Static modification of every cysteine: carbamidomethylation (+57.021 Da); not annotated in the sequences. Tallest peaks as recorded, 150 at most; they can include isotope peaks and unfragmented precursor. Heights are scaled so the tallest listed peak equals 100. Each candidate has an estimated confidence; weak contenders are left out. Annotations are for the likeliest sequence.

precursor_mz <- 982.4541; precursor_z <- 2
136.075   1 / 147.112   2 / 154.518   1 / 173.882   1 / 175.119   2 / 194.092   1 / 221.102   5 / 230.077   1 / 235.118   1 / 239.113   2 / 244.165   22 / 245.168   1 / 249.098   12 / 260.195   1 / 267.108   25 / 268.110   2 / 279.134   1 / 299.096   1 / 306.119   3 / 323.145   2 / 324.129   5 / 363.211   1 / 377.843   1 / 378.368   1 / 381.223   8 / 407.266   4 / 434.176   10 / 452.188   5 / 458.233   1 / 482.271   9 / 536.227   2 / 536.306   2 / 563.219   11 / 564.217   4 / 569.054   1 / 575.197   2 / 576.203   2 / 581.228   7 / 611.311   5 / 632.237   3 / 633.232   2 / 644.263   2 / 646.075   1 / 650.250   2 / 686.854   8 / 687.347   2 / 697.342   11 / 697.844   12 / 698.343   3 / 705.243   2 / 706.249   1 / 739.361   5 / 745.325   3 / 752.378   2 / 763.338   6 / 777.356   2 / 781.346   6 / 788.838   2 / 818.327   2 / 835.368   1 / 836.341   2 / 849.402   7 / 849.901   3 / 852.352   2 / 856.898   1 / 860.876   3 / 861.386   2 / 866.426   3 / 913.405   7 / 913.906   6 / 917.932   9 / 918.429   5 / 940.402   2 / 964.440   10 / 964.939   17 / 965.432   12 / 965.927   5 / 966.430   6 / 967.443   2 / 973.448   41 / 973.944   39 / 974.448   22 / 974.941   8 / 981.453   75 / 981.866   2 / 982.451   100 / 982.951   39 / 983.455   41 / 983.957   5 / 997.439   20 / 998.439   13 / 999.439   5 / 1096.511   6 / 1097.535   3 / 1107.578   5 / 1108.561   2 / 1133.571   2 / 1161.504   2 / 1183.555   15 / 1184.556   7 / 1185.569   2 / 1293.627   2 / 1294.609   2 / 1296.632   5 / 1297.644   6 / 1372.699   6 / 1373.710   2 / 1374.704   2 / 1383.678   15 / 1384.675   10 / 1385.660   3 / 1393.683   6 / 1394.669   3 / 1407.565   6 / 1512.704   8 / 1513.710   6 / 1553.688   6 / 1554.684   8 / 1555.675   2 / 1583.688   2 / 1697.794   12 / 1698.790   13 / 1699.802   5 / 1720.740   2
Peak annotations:
147.11: y1 +K
244.17: y2 +P
381.22: y3 +H
482.27: y4 +T
611.31: y5 +E
739.36: y6 +Q
1096.51: y9 +DEL
1183.56: y10 +S
1296.63: y11 +L
1383.68: y12 +S
1512.70: y13 +E
1697.79: y15 +GQ
849.40: y15²⁺
917.93: y16²⁺ +H
267.11: b2 +EH
324.13: b3 +G
452.19: b4 +Q
581.23: b5 +E
781.35: b7 +SL
1583.69: b14
1720.74: b15 +H
860.88: b15²⁺
363.21: y3-H2O
249.10: b2-H2O
306.12: b3-H2O
434.18: b4-H2O
563.22: b5-H2O
650.25: b6-H2O
763.34: b7-H2O
852.35: b15-NH3²⁺
239.11: a2
1555.68: a14
973.45: prec-H2O²⁺
982.45: prec²⁺
235.12: int. HP
323.15: int. HGQ
245.17: y2 iso1
268.11: b2 iso1
564.22: b5-H2O iso1
849.90: y15²⁺ iso1
918.43: y16²⁺ iso1
973.94: prec-H2O²⁺ iso1
974.45: prec-H2O²⁺ iso2
974.94: prec-H2O²⁺ iso3
982.95: prec²⁺ iso1
983.46: prec²⁺ iso2
983.96: prec²⁺ iso3
1184.56: y10 iso1
1185.57: y10 iso2
1297.64: y11 iso1
1384.68: y12 iso1
1513.71: y13 iso1
1698.79: y15 iso1
1699.80: y15 iso2
Rank 1: EHGQESLSDELQETHPK
How sure: 99%
Mods: none | Precursor error: +0.9 ppm | Share of listed intensity explained: 63% | Cleavages seen: 14 of 16 | Taxon: Homo sapiens | Order not fixed by the main ion series: D9-L11

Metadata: The sample material stems from Homo sapiens. Experimental condition: strain: K562; treatment: none (nuclear proteome); extract: nuclear extract, FASP digest; method: label-free, SAX fractionation; fraction: SAX pH 6. The sample was digested using trypsin. For these spectra the fragmentation method was HCD.